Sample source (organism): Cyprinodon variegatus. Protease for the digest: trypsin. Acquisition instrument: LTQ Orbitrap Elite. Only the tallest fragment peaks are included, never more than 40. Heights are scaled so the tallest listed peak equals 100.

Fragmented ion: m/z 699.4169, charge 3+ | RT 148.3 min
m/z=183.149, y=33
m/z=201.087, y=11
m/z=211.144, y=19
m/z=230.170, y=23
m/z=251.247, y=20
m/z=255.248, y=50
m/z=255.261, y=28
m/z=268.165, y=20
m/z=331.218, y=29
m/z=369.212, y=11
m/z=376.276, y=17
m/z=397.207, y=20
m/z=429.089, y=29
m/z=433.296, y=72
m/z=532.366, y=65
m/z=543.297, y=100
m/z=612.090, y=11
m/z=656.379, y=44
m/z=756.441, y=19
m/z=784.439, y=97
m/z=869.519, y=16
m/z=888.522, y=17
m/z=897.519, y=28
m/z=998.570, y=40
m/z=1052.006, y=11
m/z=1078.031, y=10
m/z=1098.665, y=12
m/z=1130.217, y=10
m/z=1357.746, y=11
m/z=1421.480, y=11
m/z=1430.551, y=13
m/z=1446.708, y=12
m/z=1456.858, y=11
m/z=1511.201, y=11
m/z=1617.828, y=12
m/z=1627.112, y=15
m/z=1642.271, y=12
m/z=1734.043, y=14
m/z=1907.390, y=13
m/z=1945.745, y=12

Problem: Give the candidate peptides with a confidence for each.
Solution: (+229.16)-TPDLQITPLGEAVVGK(+229.16)
Match confidence: almost certain, 99%

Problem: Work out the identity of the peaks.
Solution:
183.149	int(PL-CO)
201.087	int(EA)
211.144	int(PL)
230.170	cleaved tag
268.165	int(PLG)
331.218	b1
369.212	int(TPLG)
376.276	y1
397.207	int(PLGE)
433.296	y2
532.366	y3
543.297	b3
656.379	b4
756.441	a5
784.439	b5
888.522	y7
897.519	b6
998.570	b7
1098.665	y9

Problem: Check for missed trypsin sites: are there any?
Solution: The peptide contains none.

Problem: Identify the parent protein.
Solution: Protein-glutamine gamma-glutamyltransferase K (A0A3Q2DTV0), residues 687 to 702.